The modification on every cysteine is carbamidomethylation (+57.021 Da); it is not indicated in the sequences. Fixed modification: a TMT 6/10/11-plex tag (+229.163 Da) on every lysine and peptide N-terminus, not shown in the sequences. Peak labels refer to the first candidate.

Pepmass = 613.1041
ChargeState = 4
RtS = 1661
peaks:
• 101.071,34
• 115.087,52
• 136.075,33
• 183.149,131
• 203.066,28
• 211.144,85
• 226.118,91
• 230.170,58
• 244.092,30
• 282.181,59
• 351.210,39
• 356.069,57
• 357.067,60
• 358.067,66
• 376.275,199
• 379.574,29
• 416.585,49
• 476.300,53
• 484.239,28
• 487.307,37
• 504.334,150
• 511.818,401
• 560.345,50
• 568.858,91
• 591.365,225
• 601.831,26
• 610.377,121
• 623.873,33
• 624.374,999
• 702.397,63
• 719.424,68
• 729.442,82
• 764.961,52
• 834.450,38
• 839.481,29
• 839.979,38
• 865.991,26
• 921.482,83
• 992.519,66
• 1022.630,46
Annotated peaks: [(101.07, "immonium Q"), (183.15, "int(PL-CO)"), (203.07, "int(SD)"), (211.14, "int(PL)"), (226.12, "int(PQ)"), (230.17, "tag ion"), (244.09, "int(DQ)"), (282.18, "int(PLA)"), (351.21, "y4-H2O++"), (376.28, "y1"), (476.30, "b7++"), (484.24, "int(PLASD)"), (487.31, "y2-NH3"), (504.33, "y2"), (511.82, "b8++"), (560.35, "b9++"), (591.37, "y3"), (601.83, "y9++"), (624.37, "b10++"), (702.40, "y4-NH3"), (719.42, "y4"), (729.44, "b12++"), (764.96, "b13++"), (834.45, "y5"), (865.99, "b15++"), (921.48, "y6"), (992.52, "y7"), (1022.63, "b8")]
Top hit: LRPGQAVAPQPLASDQSQK (confidence 99%)
Elemental formula: C101[13C]8H183N29[15N]2O32
Precursor mass error: +0.8 ppm
Intensity explained: 83%
Species: Oceanidesulfovibrio marinus
Precursor neutral mass: 2448.387 Da
Order taken from the database: L1-V7, P11-L12

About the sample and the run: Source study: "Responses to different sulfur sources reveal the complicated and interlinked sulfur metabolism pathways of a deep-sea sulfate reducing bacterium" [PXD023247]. Origin (species): Oceanidesulfovibrio marinus. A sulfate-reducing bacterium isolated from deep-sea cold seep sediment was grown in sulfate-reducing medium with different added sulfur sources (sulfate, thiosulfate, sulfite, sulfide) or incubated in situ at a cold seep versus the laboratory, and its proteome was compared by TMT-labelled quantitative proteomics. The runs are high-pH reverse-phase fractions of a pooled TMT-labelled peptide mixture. The sample: run type: fraction series; strain: CS1; material: cells. The sample was digested using trypsin. The instrument was Q Exactive Plus, and the fragmentation method was HCD.